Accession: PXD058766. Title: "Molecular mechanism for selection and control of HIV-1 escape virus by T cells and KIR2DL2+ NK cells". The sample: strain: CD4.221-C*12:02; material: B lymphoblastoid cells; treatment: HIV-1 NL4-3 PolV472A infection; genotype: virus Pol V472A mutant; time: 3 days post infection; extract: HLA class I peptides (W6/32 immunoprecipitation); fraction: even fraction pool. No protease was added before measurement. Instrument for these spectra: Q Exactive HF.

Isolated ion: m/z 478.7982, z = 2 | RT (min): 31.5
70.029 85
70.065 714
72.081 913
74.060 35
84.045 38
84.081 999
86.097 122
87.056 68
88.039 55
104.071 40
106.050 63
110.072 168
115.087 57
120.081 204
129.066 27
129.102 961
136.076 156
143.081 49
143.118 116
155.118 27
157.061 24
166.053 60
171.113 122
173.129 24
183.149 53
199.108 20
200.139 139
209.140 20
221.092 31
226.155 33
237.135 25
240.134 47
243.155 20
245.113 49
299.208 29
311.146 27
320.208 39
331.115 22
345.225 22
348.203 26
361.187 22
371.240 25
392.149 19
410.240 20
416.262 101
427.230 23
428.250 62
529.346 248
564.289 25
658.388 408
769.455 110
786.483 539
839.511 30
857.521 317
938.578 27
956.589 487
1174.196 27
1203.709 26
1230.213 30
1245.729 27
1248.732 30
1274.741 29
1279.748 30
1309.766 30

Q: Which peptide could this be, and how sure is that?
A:
  VAKEIARAV [very strong, 99%]

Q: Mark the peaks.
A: immonium V = 72.081, immonium E-H2O = 84.045, immonium K-NH3 = 84.081, immonium L/I = 86.097, a2 = 143.118, b2 = 171.113, b3 = 299.208, y3 = 345.225, b4-H2O = 410.240, y4 = 416.262, b4 = 428.250, y5 = 529.346, y6 = 658.388, y7-NH3 = 769.455, y7 = 786.483, b8 = 839.511, y8 = 857.521, prec = 956.589

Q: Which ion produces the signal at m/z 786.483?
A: The annotation at m/z 786.483 is y7, which stands for the last 7 residues (KEIARAV), charge 1+.